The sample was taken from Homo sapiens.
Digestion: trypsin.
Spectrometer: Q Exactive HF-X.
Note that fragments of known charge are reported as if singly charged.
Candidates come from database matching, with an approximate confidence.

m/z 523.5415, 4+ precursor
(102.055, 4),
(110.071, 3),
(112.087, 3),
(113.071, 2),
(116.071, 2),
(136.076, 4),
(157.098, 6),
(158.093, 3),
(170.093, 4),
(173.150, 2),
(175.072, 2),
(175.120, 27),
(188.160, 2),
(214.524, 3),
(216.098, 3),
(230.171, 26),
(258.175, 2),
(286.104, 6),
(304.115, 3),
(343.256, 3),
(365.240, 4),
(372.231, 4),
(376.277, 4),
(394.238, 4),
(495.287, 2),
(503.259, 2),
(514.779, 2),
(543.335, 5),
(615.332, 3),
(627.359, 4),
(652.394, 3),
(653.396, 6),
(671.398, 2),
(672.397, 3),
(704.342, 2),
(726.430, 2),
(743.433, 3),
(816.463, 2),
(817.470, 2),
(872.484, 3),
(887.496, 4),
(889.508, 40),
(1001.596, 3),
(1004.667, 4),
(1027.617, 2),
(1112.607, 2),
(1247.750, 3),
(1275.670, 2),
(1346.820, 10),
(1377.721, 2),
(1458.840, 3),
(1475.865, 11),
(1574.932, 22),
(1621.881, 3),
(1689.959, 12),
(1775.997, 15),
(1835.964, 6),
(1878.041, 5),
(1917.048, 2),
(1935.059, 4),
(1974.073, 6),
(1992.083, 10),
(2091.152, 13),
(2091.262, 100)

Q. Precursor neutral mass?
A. Mass (neutral) 2090.137 Da, computed as (m/z − 1.00728) × 4.

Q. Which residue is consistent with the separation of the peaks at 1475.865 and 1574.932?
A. Measured gap 99.067 versus residue mass 99.068: a match to valine (V).

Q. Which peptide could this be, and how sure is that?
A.
1) VGGTSDVEVNEK[+229.1629]K[+229.1629]DR [near certain]

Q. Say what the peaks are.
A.
  175.120 y1
  1004.667 y4
  1247.750 y6
  1346.820 y7
  1475.865 y8
  1574.932 y9
  1689.959 y10
  1878.041 y12
  1935.059 y13
  1992.083 y14
  157.098 b2
  1917.048 b14
  158.093 y1-NH3
  1458.840 y8-NH3
  1974.073 y14-H2O
  2091.152 precursor
  216.098 internal GGT
  286.104 internal TSD-H2O
  304.115 internal TSD
  102.055 immonium E
  112.087 immonium R-NH3
  230.171 cleaved tag

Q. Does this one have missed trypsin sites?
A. Number missed: 2, directly after K12 and K13.

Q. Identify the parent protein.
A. 60 kDa heat shock protein, mitochondrial (HSPD1, P10809), residues 406 to 420.